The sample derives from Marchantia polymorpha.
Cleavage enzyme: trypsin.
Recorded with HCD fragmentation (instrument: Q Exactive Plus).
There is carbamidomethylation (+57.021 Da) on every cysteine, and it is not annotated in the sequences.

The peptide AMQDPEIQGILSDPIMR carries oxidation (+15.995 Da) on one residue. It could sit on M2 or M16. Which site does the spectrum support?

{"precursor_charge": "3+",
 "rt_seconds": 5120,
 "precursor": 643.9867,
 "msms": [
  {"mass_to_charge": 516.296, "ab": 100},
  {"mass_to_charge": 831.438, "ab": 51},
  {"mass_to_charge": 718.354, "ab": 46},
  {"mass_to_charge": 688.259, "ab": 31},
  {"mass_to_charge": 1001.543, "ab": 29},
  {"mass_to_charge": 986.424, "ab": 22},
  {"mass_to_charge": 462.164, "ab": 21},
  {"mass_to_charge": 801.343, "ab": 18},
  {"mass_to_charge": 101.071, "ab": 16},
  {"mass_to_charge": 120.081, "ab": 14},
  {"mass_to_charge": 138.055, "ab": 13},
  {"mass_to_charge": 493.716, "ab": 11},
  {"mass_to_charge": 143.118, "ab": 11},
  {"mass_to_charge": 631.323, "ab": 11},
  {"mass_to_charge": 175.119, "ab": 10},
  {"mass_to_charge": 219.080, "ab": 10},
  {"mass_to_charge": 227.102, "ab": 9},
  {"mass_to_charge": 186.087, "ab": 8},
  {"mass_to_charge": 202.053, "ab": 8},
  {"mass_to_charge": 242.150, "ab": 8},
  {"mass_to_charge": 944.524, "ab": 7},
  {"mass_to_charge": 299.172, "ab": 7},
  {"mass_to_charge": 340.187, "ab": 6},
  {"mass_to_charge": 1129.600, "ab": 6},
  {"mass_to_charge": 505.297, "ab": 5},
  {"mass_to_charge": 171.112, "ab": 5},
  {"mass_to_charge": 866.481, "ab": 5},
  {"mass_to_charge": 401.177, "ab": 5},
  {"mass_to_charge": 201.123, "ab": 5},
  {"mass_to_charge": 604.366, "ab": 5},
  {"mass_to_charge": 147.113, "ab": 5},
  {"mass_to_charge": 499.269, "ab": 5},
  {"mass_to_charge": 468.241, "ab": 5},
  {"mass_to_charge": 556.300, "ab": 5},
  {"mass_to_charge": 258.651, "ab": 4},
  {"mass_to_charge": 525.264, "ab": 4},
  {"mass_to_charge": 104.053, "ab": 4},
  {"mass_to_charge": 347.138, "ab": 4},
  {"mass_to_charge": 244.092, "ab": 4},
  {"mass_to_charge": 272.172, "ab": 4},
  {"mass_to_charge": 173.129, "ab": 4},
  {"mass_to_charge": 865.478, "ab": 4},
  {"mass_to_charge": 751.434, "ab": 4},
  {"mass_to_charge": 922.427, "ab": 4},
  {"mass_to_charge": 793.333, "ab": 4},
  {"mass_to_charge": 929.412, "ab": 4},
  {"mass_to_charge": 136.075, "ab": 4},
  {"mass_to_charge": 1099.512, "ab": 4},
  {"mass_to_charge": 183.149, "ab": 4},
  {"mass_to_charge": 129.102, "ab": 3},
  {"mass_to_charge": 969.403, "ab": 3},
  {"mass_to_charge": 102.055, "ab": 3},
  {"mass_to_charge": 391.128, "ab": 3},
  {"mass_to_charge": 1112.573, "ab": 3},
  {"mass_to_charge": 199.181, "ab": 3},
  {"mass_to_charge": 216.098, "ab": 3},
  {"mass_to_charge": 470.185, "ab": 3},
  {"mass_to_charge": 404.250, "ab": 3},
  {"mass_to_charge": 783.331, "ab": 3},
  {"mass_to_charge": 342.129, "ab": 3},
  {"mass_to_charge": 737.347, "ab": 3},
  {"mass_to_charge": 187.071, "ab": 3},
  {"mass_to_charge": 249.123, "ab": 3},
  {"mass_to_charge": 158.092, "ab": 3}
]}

Site assignment: M2 (AM(ox)QDPEIQGILSDPIMR). Localization to M2 is in line with y4 at 516.296, y6 at 718.354 and y7 at 831.438; localization to M16 is not.

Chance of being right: 99%
Matched peaks:
175.119  y1
516.296  y4
258.651  y4++
631.323  y5
718.354  y6
831.438  y7
944.524  y8
1001.543  y9
1129.600  y10
219.080  b2
347.138  b3
462.164  b4
688.259  b6
801.343  b7
986.424  b9
1099.512  b10
158.092  y1-NH3
499.269  y4-NH3
1112.573  y10-NH3
556.300  y10-H2O++
737.347  b7-CH4SO
783.331  b7-H2O
922.427  b9-CH4SO
969.403  b9-NH3
143.118  internal GI-CO
171.112  internal GI
173.129  internal LS-CO
186.087  internal QG
201.123  internal LS
216.098  internal QD-CO
227.102  internal PE
242.150  internal IQ
244.092  internal QD
299.172  internal IQG
340.187  internal PEI
342.129  internal DPE
391.128  internal M(ox)QD
468.241  internal PEIQ
470.185  internal QDPE
525.264  internal PEIQG
101.071  imm Q
102.055  imm E
104.053  imm M
Likely co-fragmented peptide: FTVNTATSAGLNFVTTGVK, 3+, precursor 643.34. Ions: y1 147.113, b2 249.123, y4 404.250, y5 505.297, y6 604.366, y7 751.434, y8 865.478